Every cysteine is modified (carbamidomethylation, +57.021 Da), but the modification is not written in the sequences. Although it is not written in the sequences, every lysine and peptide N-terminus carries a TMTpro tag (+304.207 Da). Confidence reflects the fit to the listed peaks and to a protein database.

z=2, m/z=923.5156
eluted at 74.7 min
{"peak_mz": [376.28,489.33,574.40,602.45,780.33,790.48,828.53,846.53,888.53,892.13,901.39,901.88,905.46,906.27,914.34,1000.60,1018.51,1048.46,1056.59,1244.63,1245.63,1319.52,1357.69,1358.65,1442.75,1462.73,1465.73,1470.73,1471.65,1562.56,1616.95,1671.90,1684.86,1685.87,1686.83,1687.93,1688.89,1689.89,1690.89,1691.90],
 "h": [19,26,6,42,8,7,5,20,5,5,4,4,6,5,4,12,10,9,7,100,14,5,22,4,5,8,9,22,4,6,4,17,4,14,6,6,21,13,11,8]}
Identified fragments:
846.53: y8
1018.51: y10 +GD
1244.63: y12 +PE
1357.69: y13 +L
1470.73: y14 +L
376.28: b1 +A
489.33: b2 +L
602.45: b3 +L
828.53: b5 +PE
1000.60: b7 +GD
1671.90: b14
574.40: a3
1245.63: y12 iso1
1358.65: y13 iso1
1471.65: y14 iso1
Proposed sequence: ALLPEGDVTVSVADR (high, 99%)
PTMs: only the fixed ones | Formula: C74[13C]7H137N19[15N]2O27 | Precursor mass error: -0.1 ppm | Share of listed intensity explained: 64% | Bonds covered: 6 of 14 | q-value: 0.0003 | Source protein: Diaminopimelate epimerase (dapF, A0A291QHA8) | Location: 136-150 | Observed mass: 1845.017 Da | Residues the ladder does not order: P4-E5, G6-D7, V8-D14

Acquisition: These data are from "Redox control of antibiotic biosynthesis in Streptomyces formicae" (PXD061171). The origin of the sample is Streptomyces formicae. Digestion: trypsin. Instrument: Orbitrap Eclipse; fragmentation: CID. Low-resolution MS/MS; allow 0.5 m/z on fragment masses.